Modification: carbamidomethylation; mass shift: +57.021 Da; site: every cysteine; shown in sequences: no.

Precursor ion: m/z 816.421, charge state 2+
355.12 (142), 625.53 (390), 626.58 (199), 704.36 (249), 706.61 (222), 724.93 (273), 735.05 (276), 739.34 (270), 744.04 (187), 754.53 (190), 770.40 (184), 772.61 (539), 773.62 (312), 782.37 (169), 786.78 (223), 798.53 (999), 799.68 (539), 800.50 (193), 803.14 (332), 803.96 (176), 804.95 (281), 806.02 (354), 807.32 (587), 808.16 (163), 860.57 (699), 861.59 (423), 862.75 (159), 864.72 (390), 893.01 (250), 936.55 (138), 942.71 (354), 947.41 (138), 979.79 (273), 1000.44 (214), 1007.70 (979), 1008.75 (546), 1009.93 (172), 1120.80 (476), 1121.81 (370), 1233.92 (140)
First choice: DIGLLLFPDWDEAK, probability 0.90
Elemental formula: C77H114N16O23 | Matched intensity: 44% | Bonds covered: 4 of 13 | Observed mass: 1630.827 Da | Residues whose order the peaks leave open: D1-L4, P8-K14
Peak identities: b6 625.53; b6 iso1 626.58; b7-H2O 754.53; b7 772.61; b7 iso1 773.62; parent-H2O++ 807.32; y7 860.57; y7 iso1 861.59; y8 1007.70; y8 iso1 1008.75; y9 1120.80; y9 iso1 1121.81; y10 1233.92

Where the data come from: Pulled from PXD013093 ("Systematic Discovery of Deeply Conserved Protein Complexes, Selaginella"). Sample: Selaginella moellendorffii. Experimental condition: run type: fraction series; material: green tissue; extract: native protein extract, size exclusion chromatography; fraction: SEC fraction 30. The digestion used trypsin. What were the spectra measured on? Orbitrap Fusion Lumos. Fragment masses are of low resolution, good to about 0.5 m/z.